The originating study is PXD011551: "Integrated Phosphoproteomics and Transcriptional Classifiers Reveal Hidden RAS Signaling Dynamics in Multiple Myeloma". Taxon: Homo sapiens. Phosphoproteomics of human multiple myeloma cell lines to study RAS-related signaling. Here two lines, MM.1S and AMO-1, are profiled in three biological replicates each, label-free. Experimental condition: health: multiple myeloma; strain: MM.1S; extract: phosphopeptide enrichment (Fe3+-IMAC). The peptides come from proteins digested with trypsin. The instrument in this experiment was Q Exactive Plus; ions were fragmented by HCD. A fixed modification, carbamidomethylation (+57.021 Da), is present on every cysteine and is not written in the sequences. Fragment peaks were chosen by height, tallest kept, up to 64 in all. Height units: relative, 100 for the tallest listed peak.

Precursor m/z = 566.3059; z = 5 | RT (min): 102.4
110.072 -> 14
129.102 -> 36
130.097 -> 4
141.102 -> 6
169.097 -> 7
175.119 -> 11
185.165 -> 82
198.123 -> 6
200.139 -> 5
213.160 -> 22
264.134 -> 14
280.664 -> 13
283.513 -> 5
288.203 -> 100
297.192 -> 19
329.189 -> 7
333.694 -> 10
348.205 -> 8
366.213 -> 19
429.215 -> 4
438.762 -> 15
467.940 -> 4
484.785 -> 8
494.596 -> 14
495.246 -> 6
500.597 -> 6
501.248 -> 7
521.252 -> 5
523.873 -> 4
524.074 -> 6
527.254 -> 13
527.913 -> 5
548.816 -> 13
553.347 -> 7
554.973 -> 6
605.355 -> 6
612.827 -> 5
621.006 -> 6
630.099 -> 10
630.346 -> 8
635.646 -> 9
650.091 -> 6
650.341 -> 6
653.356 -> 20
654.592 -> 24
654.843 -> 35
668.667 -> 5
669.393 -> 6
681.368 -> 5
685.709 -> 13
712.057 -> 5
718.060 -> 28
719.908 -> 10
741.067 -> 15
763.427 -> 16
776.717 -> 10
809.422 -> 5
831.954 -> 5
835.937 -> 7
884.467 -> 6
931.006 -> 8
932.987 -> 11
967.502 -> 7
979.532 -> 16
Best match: VIPAKS[Phospho]PPPPTHSTQLGAPSRKPDLR
Certainty: firm, 99%
Molecular formula: C122H204N37O38P
Theoretical neutral mass: 2826.4906 Da
Matched intensity: 57%
Bond coverage: 14 of 25
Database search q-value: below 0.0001
Protein match: Myocyte-specific enhancer factor 2D (MEF2D, Q14814)
Position in protein: 246-271
Taxon: Homo sapiens
Peak assignments: imm H = 110.072, internal PA-CO = 141.102, internal PA = 169.097, y1+ = 175.119, a2+ = 185.165, internal AK = 200.139, b2+ = 213.160, y2+ = 288.203, internal PAK = 297.192, y10+++ = 366.213, y8++ = 484.785, y24^5 = 523.873, y24^5 isotope = 524.074, y10++ = 548.816, y15+++ = 554.973, y11++ = 605.355, y17+++ = 621.006, y18+++ = 653.356, y12++ = 669.393, internal PSRKPD = 681.368, y19+++ = 685.709, y20+++ = 718.060, y13++ = 719.908, y14++ = 763.427, y15++ = 831.954, y17++ = 931.006, b9+ = 967.502, y18++ = 979.532